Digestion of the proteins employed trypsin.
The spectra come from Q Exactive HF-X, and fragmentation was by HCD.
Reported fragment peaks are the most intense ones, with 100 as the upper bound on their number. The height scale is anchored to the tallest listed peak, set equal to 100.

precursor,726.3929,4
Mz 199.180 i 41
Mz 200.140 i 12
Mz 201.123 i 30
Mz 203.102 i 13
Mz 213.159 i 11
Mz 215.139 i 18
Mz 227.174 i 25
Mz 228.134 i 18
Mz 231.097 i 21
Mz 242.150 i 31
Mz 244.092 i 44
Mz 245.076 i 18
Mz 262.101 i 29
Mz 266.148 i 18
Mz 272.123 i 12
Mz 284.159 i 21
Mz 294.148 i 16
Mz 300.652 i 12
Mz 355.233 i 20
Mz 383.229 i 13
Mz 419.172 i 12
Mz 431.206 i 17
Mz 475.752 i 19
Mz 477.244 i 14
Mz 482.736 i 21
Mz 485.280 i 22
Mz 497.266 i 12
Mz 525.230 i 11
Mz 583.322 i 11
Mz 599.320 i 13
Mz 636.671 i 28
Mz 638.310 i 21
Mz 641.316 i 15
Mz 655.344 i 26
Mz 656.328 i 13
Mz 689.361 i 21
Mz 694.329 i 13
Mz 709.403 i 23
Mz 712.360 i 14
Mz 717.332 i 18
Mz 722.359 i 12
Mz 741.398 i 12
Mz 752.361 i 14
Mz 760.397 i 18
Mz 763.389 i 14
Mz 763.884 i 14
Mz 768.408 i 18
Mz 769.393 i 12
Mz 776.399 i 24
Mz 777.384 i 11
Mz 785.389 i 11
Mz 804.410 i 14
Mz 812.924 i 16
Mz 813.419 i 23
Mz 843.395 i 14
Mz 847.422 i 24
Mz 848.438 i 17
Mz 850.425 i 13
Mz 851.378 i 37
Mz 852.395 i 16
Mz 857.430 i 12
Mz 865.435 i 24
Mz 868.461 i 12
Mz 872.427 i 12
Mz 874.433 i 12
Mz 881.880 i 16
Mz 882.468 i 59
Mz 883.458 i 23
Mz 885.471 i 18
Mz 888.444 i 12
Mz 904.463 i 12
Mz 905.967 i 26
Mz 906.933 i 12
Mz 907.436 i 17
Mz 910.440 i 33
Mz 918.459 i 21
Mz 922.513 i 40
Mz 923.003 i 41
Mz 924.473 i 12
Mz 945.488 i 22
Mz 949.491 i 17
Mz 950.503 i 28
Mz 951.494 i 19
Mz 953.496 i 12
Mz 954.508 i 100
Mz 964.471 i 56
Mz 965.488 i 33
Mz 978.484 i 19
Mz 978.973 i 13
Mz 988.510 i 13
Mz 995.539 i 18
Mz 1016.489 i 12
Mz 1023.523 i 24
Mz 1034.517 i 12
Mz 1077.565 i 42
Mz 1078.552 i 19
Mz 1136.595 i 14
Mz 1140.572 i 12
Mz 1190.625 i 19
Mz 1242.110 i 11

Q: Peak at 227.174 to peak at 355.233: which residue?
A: Gap 128.059: glutamine (Q), residue mass 128.059.

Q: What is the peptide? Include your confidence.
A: LLQDQGLNIPSVVNFQIISTYKHM(ox)K (secure)

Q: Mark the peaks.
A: [(954.508, "y16^2+"), (882.468, "b8"), (199.180, "a2"), (910.440, "y7"), (636.671, "y16^3+"), (655.344, "b6"), (905.967, "y15^2+"), (227.174, "b2"), (1023.523, "y8"), (865.435, "b8-17"), (813.419, "y13^2+ 13C"), (945.488, "y16-18^2+"), (638.310, "b6-17"), (284.159, "internal PSV"), (355.233, "b3"), (768.408, "b7"), (266.148, "internal PSV-18"), (995.539, "b9"), (431.206, "y3"), (812.924, "y13^2+"), (294.148, "y2"), (763.884, "y12^2+ 13C"), (804.410, "y13-17^2+"), (1136.595, "y9"), (763.389, "y12^2+"), (383.229, "internal PSVV"), (722.359, "y5"), (497.266, "internal PSVVN")]

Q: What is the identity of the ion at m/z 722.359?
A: m/z 722.359 corresponds to y5, i.e. the last 5 residues (YKHMK), charge 1+.

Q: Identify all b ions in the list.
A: b2, b3, b6, b7, b8 and b9.

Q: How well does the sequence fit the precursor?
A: Taking 726.3928 as the calculated m/z, the error equals +0.1 ppm.